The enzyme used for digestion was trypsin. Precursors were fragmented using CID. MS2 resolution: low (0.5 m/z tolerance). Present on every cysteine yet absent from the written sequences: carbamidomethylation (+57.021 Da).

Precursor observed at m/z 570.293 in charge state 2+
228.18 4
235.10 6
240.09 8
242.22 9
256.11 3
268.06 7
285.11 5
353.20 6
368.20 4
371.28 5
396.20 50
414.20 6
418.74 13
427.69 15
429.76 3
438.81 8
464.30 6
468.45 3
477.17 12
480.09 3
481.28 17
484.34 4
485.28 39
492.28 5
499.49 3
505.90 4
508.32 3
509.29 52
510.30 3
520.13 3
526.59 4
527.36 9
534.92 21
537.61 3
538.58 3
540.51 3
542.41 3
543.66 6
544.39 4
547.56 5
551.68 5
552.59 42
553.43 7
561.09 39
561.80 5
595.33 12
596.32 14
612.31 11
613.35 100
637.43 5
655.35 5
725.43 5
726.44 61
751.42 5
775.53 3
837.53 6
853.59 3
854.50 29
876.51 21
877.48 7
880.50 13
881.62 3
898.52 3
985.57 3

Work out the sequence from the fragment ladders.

Precursor m/z 570.293, charge 2+, neutral mass 1138.571 Da.

Stepping through the y ions from the C-terminus, beginning from water plus a proton (19.018):
y 242.22: +223.20 = residues not identified by this step
y 371.28: +129.06 = E
y 485.28: +114.00 = N
y 613.35: +128.07 = K/Q
y 726.44: +113.09 = L/I
y 854.50: +128.06 = K/Q
MH+ exceeds the last y ion by 285.08, corresponding to a gap consistent with E + R, or V + W

Starting from a proton (1.007), the b series reads from the N-terminus:
b 414.20: +413.19 = residues not identified by this step
b 527.36: +113.16 = L/I
b 655.35: +127.99 = K/Q
b 898.52: +243.17 = a gap consistent with D + K/Q, or E + N, or G + W, or R + S
b 985.57: +87.05 = S
Going from the last b ion to the whole peptide (MH+ minus water): 136.00 = residues not identified by this step

Reading, N- to C-terminus: <285.08>(K/Q)L(K/Q)NES<136.00> (unresolved stretches are given as masses). Each L may be isoleucine.

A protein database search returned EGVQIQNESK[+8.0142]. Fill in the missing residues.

285.08: EGV, 285.132 by calculation
136.00: K[+8.0142], 136.109 by calculation
Whole peptide: calculated 1138.571 Da, measured 1138.571.

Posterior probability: 99%
Matched peaks: 242.22 (y2), 371.28 (y3), 485.28 (y4), 613.35 (y5), 726.44 (y6), 854.50 (y7), 427.69 (y7^2+), 477.17 (y8^2+), 414.20 (b4), 527.36 (b5), 655.35 (b6), 898.52 (b8), 985.57 (b9), 353.20 (y3-H2O), 595.33 (y5-H2O), 596.32 (y5-NH3), 837.53 (y7-NH3), 418.74 (y7-H2O^2+), 396.20 (b4-H2O), 509.29 (b5-H2O), 637.43 (b6-H2O), 751.42 (b7-H2O), 880.50 (b8-H2O), 561.09 (parent-H2O^2+), 881.62 (b8-H2O iso1)